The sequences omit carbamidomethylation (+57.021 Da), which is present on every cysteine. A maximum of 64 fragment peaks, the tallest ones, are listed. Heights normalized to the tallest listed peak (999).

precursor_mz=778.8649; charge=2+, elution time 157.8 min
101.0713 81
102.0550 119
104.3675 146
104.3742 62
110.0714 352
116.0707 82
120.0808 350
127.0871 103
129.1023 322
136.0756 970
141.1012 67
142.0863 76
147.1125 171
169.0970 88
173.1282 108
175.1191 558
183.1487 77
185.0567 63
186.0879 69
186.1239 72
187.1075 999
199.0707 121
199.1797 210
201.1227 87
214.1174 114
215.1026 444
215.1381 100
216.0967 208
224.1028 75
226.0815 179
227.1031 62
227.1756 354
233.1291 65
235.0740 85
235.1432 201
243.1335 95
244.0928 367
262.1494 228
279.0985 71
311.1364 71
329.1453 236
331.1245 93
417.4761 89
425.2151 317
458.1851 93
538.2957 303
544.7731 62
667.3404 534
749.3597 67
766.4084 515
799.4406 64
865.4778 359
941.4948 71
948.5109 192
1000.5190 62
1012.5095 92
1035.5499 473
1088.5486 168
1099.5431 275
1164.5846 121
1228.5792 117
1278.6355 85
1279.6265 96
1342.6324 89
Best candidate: DVNESM[Oxidation]VVELYSR - 99%
PTMs: oxidation on M6 | Calculated mass: 1555.7188 Da | Precursor mass error: -2.3 ppm | Intensity explained: 67% | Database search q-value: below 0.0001 | Protein: Small ribosomal subunit protein uS4 (rpsD, P0A4C6) | Residues: 195-207 | Organism: Bordetella bronchiseptica | Residues whose order the peaks leave open: D1-V2
Fragment annotation:
101.0713 81 ?
102.0550 119 E immonium
104.3675 146 ?
104.3742 62 ?
110.0714 352 ?
116.0707 82 ?
120.0808 350 ?
127.0871 103 ?
129.1023 322 ?
136.0756 970 Y immonium
141.1012 67 ?
142.0863 76 ?
147.1125 171 ?
169.0970 88 ?
173.1282 108 ?
175.1191 558 y1
183.1487 77 ?
185.0567 63 ?
186.0879 69 ?
186.1239 72 int VN-CO
187.1075 999 a2
199.0707 121 ?
199.1797 210 ?
201.1227 87 ?
214.1174 114 int VN
215.1026 444 b2
215.1381 100 int EL-CO
216.0967 208 int NE-CO
224.1028 75 ?
226.0815 179 int NE-H2O
227.1031 62 ?
227.1756 354 ?
233.1291 65 ?
235.0740 85 int SM[Oxidation]
235.1432 201 ?
243.1335 95 int EL
244.0928 367 int NE
262.1494 228 y2
279.0985 71 ?
311.1364 71 b3-H2O
329.1453 236 b3
331.1245 93 int NES
417.4761 89 ?
425.2151 317 y3
458.1851 93 b4
538.2957 303 y4
544.7731 62 ?
667.3404 534 y5
749.3597 67 ?
766.4084 515 y6
799.4406 64 ?
865.4778 359 y7
941.4948 71 ?
948.5109 192 y8-CH4SO
1000.5190 62 ?
1012.5095 92 y8
1035.5499 473 y9-CH4SO
1088.5486 168 ?
1099.5431 275 y9
1164.5846 121 y10-CH4SO
1228.5792 117 y10
1278.6355 85 y11-CH4SO
1279.6265 96 ?
1342.6324 89 y11

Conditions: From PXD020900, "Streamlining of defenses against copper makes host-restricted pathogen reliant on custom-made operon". The material is from Bordetella bronchiseptica. Sample details: material: cells; medium: Stainer-Scholte medium. The protein sample was treated with trypsin for digestion. Measured on Q Exactive.